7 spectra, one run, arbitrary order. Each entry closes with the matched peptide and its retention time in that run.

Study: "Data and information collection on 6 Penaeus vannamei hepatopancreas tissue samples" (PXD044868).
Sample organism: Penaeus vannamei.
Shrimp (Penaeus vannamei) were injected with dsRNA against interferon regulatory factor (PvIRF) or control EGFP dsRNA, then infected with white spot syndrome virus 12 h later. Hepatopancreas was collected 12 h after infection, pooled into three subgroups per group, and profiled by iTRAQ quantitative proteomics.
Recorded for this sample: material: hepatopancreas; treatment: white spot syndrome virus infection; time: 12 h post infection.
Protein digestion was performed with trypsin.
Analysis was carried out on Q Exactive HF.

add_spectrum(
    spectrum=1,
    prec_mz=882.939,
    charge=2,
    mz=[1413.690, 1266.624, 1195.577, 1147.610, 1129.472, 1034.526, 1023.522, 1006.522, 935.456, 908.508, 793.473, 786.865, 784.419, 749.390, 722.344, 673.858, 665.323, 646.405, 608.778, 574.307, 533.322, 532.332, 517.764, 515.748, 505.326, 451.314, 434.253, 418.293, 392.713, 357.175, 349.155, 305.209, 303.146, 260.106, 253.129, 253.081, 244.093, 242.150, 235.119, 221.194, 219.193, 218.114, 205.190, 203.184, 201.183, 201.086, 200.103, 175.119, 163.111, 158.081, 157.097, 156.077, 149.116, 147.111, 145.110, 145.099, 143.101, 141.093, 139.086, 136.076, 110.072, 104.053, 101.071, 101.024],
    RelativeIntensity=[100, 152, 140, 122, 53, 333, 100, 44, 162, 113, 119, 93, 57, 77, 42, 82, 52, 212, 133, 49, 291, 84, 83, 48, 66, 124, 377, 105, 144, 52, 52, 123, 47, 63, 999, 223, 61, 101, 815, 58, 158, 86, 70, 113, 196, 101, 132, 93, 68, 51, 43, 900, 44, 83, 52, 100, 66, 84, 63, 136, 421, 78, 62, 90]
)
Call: (+304.21)-EVLFDDGDAFVPH (almost certain, 99%)
Annotated peaks: y_2 at 253.129; y_1 at 156.077; y_2-H2O at 235.119; Imm-H at 110.072; b_1 at 434.253; b_2 at 533.322; b_3 at 646.405; b_9 at 1266.624; b_8 at 1195.577; b_4 at 793.473; b_5 at 908.508; b_10 at 1413.690; b_6 at 1023.522; a_2 at 505.326; int GDA at 244.093
RT: 51.2 min

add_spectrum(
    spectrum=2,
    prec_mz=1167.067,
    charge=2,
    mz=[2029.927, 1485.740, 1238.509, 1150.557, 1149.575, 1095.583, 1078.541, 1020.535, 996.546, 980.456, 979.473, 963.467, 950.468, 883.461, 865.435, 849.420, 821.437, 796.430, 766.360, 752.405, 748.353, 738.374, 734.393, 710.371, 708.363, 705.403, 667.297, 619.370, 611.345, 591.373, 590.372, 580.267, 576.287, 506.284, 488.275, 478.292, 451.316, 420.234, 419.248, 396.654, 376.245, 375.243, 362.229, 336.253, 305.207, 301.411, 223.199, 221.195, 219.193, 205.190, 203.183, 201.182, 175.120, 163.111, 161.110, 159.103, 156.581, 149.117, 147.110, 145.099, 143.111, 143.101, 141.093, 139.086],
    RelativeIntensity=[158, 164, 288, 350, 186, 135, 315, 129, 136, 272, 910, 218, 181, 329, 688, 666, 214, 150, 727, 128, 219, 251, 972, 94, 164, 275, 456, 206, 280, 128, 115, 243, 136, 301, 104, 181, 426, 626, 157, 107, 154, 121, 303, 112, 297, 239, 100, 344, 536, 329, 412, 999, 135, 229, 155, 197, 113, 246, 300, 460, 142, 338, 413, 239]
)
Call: (+304.21)-GGSLDN(+0.98)NC(+57.02)DVLSGQC(+57.02)K(+304.21) (almost certain, 98%)
Annotated peaks: b_5 at 734.393; y_5-H2O at 865.435; b_6 at 849.420; y_1 at 451.316; y_5 at 883.461; b_1 at 362.229; b_3 at 506.284; b_9 at 1238.509; y_2 at 611.345; b_7 at 963.467; b_4 at 619.370; a_3 at 478.292; b_2 at 419.248; y_4 at 796.430; y_6 at 996.546; a_4 at 591.373; b_3-H2O at 488.275
RT: 30.8 min

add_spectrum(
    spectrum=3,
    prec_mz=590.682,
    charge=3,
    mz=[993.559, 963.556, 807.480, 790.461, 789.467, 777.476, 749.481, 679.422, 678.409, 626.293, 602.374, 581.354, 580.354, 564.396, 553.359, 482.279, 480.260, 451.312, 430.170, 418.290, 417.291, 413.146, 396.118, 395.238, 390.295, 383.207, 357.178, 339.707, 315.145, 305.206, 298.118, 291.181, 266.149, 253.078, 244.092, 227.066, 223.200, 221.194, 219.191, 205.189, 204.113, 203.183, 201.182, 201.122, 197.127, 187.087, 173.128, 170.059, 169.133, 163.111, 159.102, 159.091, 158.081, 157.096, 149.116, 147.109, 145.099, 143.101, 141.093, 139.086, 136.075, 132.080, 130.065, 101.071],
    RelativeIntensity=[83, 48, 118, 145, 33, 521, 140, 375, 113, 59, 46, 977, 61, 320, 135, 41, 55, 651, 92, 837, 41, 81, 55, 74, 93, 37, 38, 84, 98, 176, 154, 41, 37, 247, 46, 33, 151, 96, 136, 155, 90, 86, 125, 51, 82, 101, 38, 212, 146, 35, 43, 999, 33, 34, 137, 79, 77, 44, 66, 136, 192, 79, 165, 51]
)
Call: (+304.21)-LYPVWQDLK(+304.21) (almost certain, 99%)
Annotated peaks: Imm-W at 159.091; b_2 at 581.354; b_1 at 418.290; y_1 at 451.312; b_4 at 777.476; y_3 at 679.422; y_2 at 564.396; Imm-Y at 136.075; int PV-CO at 169.133; y_4-NH3 at 790.461; a_4 at 749.481; a_2 at 553.359; y_4 at 807.480; b_3 at 678.409; int WQ at 315.145; a_1 at 390.295; int WQD at 430.170; y_5 at 993.559; int PV at 197.127; y_4-H2O(2+) at 395.238; Imm-Q at 101.071; b_5 at 963.556; int QD at 244.092; int PVW at 383.207; y_4-H2O at 789.467
RT: 52.5 min

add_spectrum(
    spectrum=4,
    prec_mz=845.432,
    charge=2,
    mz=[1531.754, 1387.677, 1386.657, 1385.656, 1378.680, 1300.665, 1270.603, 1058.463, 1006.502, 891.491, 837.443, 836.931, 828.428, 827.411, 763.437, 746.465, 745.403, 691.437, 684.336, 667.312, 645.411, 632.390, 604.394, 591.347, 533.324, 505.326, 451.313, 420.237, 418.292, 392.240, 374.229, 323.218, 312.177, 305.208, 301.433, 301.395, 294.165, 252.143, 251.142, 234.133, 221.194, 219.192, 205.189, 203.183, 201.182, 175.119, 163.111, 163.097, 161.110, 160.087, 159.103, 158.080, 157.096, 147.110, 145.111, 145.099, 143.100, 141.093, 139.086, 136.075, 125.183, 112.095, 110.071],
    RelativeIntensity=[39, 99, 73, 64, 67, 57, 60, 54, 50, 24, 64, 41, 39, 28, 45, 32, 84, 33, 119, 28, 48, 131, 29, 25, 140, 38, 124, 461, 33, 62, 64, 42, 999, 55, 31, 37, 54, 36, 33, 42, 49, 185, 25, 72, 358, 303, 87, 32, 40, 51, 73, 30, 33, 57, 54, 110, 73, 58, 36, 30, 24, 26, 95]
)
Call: (+304.21)-DLVMQDGSIDHR (almost certain, 99%)
Annotated peaks: y_2 at 312.177; b_1 at 420.237; y_1 at 175.119; b_2 at 533.324; b_3 at 632.390; y_6 at 684.336; Imm-H at 110.071; b_10 at 1378.680; a_1 at 392.240; y_11 at 1270.603; y_2-H2O at 294.165; y_9 at 1058.463; b_6 at 1006.502; b_4 at 763.437; a_2 at 505.326; a_3 at 604.394; y_6-NH3 at 667.312; b_5 at 891.491
RT: 30.9 min

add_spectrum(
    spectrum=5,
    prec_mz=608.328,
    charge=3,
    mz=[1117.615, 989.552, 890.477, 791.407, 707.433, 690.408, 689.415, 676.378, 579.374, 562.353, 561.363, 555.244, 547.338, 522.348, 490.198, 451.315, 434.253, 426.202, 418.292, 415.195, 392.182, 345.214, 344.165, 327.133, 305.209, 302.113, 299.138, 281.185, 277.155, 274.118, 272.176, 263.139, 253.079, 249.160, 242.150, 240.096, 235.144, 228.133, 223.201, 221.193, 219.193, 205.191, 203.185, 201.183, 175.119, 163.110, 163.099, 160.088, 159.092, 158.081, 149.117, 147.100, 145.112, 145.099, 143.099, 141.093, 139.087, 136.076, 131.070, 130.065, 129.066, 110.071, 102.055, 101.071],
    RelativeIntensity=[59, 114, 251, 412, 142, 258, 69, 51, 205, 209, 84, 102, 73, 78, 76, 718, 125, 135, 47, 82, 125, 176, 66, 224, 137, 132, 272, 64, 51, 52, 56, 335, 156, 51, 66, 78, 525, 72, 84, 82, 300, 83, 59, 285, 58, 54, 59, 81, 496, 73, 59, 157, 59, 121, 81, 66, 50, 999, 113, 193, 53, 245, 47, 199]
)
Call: VYYYLDWIQQK(+304.21) (almost certain, 99%)
Annotated peaks: Imm-Y at 136.076; y_1 at 451.315; a_2 at 235.144; Imm-W at 159.092; b_2 at 263.139; y_3-NH3 at 690.408; y_2-NH3 at 562.353; y_2 at 579.374; Imm-Q at 101.071; y_3 at 707.433; cleaved tag at 305.209; b_3 at 426.202; int YLD at 392.182; int YYLD at 555.244; y_2-H2O at 561.363; int LDW at 415.195; int YYY at 490.198
RT: 52.8 min

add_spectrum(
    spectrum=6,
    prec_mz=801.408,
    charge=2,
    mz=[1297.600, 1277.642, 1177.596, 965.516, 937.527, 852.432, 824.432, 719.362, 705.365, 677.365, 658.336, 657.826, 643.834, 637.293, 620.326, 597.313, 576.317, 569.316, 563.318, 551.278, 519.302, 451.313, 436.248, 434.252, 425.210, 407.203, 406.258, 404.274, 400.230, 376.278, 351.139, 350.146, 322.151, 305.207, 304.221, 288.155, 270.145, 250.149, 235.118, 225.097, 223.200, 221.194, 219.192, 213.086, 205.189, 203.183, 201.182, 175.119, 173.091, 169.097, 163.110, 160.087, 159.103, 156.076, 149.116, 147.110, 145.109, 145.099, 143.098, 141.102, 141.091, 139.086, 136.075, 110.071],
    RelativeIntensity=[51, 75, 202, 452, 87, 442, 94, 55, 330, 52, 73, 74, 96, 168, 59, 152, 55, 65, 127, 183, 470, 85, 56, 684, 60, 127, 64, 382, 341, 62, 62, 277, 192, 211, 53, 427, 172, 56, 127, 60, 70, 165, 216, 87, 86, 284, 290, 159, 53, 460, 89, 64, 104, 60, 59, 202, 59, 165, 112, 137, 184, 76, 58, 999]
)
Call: (+304.21)-VDGEFLPDHPAT (almost certain, 99%)
Annotated peaks: Imm-H at 110.071; b_2 at 519.302; b_6 at 965.516; b_5 at 852.432; y_3 at 288.155; b_1 at 404.274; b_4 at 705.365; cleaved tag at 305.207; b_8 at 1177.596; y_3-H2O at 270.145; y_6 at 637.293; y_4-H2O at 407.203; a_5 at 824.432; a_6 at 937.527; b_9(2+) at 657.826; a_1 at 376.278; y_4 at 425.210; b_3 at 576.317; y_2-H2O at 173.091
RT: 38.5 min

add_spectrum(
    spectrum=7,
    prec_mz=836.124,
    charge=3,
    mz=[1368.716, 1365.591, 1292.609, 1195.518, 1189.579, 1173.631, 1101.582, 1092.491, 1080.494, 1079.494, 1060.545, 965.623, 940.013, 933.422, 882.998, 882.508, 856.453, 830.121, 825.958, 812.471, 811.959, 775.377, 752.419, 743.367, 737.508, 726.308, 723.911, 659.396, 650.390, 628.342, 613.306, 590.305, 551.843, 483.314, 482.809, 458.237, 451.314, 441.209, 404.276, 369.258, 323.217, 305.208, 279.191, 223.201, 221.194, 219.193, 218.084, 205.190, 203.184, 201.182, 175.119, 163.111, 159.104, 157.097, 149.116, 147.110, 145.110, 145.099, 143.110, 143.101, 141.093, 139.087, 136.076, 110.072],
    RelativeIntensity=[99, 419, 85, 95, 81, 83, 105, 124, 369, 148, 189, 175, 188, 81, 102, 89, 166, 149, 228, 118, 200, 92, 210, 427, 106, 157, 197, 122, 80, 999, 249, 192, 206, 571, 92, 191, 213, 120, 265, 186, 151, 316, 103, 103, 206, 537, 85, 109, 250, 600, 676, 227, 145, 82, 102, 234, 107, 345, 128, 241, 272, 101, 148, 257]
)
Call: (+304.21)-K(+304.21)IDHSQEGFIN(+0.98)GLPADR (almost certain, 99%)
Annotated peaks: y_6 at 628.342; y_1 at 175.119; b_3(2+) at 483.314; y_7 at 743.367; Imm-H at 110.072; b_9(2+) at 825.958; b_8(2+) at 752.419; b_4(2+) at 551.843; b_7(2+) at 723.911; y_4 at 458.237; y_10 at 1060.545; b_11(2+) at 940.013; b_1(2+) at 369.258; b_3 at 965.623; y_8 at 856.453; p-H2O(3+) at 830.121; b_6(2+) at 659.396; y_4-NH3 at 441.209; b_1 at 737.508; b_10(2+) at 882.508; y_11 at 1189.579; b_6-H2O(2+) at 650.390
RT: 32.6 min